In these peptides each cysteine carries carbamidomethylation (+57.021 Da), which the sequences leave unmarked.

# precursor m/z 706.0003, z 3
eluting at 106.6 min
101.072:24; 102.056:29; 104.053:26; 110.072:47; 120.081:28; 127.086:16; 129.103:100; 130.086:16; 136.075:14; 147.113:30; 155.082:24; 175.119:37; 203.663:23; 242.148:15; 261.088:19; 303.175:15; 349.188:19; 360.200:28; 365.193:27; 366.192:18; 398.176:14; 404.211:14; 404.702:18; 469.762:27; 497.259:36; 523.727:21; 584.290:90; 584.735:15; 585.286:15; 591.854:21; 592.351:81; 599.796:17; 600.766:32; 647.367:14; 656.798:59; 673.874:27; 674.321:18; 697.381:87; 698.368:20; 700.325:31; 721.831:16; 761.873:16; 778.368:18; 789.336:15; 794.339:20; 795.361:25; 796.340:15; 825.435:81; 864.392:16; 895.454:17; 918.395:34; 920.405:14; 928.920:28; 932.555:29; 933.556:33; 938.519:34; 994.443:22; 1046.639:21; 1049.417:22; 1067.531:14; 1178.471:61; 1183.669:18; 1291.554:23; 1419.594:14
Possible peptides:
* KMEGDLN[Deamidated]EMEIQLSHANR, confident
Molecular formula: C86H142N26O32S2; Matched intensity: 54%; Bonds covered: 15 of 17; Measured neutral mass: 2114.979 Da
Identified fragments: 175.119 y1, 360.200 y3, 497.259 y4, 584.290 y5, 697.381 y6, 349.188 y6^2, 825.435 y7, 938.519 y8, 469.762 y8^2, 599.796 y10^2, 721.831 y12^2, 778.368 y13^2, 864.392 y15^2, 928.920 y16^2, 994.443 y17^2, 674.321 b6, 789.336 b7, 918.395 b8, 1049.417 b9, 1178.471 b10, 1291.554 b11, 1419.594 b12, 404.211 y7-H2O^2, 404.702 y7-NH3^2, 920.405 y16-NH3^2, 700.325 precursor-NH3^3, 242.148 int IQ, 261.088 int ME, 101.072 Q immonium, 102.056 E immonium, 104.053 M immonium, 110.072 H immonium

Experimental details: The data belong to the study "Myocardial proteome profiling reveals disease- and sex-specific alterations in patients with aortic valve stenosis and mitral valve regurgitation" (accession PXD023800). Sampled organism(s): Homo sapiens. SDS lysis, bead homogenisation, SP3 clean-up, trypsin/LysC digestion, StageTips; pooled peptide reference; nanoLC C18 200-min gradient; Q Exactive HF-X Top20 DDA (reference) or Orbitrap Fusion (individual samples); label-free. Experimental condition: run type: pooled QC; method: Q Exactive HF-X, label-free data-dependent acquisition, unfractionated. Enzyme used for proteolysis: trypsin. Fragmentation technique: HCD.